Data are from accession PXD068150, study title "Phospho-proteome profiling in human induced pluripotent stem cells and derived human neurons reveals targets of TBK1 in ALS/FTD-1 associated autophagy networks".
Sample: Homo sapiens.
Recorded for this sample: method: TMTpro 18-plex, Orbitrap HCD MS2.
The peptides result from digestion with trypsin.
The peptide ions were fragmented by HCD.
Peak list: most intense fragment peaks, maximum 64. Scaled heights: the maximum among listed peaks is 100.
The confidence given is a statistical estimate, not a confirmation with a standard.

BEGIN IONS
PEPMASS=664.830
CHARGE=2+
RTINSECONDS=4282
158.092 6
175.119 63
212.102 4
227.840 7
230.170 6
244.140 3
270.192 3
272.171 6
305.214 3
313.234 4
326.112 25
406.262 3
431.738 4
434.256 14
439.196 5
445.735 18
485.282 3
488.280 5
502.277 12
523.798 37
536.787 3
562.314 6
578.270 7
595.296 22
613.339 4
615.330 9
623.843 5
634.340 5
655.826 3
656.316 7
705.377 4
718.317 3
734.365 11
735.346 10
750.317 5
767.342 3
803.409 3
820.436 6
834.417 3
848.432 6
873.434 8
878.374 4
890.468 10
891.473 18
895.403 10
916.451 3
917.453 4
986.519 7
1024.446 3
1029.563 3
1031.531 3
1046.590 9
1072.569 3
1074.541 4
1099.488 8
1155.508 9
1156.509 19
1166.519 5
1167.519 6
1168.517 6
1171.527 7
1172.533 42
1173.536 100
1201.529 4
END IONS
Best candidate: [TMTpro]-EQGDRIC[Trioxidation]R, 90%
Chemical formula: C45[13C]7H90N16[15N]2O20S
Calculated monoisotopic mass: 1327.6475 Da
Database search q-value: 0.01
Source protein: Coronin-1B (CORO1B, Q9BR76)
Position in protein: 469-476
Observed mass: 1327.645 Da
Stretches of unproven order: G3-D4
Identified fragments:
y1 +R: 175.119
y2 +C[Trioxidation]: 326.112
y3 +I: 439.196
y4 +R: 595.296
y6 +GD: 767.342
y7 +Q: 895.403
b1 +[TMTpro]-E: 434.256
b2 +Q: 562.314
b4 +GD: 734.365
b5 +R: 890.468
b5++: 445.735
b6++ +I: 502.277
y1-NH3: 158.092
y4-NH3: 578.270
y6-NH3: 750.317
y7-NH3: 878.374
b5-NH3: 873.434
b6-NH3: 986.519
a1: 406.262
parent-H2O++: 655.826
parent-NH3++: 656.316
tag ion: 305.214